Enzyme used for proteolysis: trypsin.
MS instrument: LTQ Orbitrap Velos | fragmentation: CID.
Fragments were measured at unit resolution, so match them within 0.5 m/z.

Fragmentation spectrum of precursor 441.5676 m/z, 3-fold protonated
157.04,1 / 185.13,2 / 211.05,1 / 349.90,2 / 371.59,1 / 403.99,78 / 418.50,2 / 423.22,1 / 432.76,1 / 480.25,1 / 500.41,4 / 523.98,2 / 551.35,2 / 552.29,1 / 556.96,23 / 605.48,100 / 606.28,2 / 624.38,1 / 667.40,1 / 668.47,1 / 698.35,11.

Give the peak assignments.
y9^3+ 403.99
y7^2+ 500.41
y8^2+ 556.96
y9^2+ 605.48
b5 624.38

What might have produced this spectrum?
1. IPIYHFDVYR (confidence 99%)

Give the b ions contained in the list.
b5.

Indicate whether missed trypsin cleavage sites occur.
None.

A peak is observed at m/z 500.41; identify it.
Identity of m/z 500.41: y7^2+ - the last 7 residues (YHFDVYR), charge 2+.

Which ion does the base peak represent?
That peak, m/z 605.48, is y9^2+: the last 9 residues (PIYHFDVYR), charge 2+.